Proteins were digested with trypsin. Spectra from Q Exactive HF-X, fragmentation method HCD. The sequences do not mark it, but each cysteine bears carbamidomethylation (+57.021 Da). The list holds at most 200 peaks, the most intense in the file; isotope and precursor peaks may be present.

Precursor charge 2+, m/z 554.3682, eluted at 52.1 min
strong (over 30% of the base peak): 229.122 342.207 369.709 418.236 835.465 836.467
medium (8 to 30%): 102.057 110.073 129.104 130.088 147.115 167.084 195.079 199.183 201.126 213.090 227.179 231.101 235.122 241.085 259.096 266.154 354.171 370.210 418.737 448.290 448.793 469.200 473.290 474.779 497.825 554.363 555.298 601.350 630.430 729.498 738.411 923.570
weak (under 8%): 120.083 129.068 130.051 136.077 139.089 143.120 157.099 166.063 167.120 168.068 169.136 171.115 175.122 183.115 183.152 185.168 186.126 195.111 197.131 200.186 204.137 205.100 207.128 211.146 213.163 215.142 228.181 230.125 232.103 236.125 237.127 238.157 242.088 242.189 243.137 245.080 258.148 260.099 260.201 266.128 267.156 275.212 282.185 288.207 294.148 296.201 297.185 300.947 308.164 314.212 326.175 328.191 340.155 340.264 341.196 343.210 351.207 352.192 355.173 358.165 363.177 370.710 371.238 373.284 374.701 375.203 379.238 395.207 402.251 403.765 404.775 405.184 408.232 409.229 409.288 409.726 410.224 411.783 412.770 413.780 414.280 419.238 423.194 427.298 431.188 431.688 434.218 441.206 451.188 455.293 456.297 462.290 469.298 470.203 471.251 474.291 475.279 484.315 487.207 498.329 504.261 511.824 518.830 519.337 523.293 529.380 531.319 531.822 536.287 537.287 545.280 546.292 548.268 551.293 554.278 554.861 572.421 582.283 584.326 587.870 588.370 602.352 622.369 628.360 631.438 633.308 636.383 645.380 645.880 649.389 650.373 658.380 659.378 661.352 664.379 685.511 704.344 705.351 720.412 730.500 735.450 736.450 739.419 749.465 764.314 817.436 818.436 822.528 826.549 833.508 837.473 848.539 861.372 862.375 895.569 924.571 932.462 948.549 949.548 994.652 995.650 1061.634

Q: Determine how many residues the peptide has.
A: It has 11 residues.

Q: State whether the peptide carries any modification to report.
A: Yes, dehydration on S3.

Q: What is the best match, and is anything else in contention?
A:
1. IVS[Dehydrated]PVTGVLIK, fairly confident

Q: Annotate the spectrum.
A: 448.290 = y9++, 630.430 = y6, 147.115 = y1, 129.104 = y1-H2O, 497.825 = y10++, 729.498 = y7, 130.088 = y1-NH3, 448.793 = y9++ iso1, 413.780 = y8++, 735.450 = b8, 260.201 = y2, 636.383 = b7, 498.329 = y10++ iso1, 529.380 = y5, 185.168 = a2, 213.163 = b2, 848.539 = b9, 631.438 = y6 iso1, 994.652 = y10, 373.284 = y3, 826.549 = y8, 414.280 = y8++ iso1, 730.500 = y7 iso1, 282.185 = b3, 379.238 = b4, 242.189 = y2-H2O, 995.650 = y10 iso1, 895.569 = y9, 736.450 = b8 iso1, 404.775 = y8-H2O++

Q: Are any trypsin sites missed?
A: Missed sites: 0.

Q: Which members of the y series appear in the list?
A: y1, y2, y3, y5, y6, y7, y8, y9 and y10.

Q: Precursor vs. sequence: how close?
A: Theory gives m/z 554.3604; the error is then +14.0 ppm.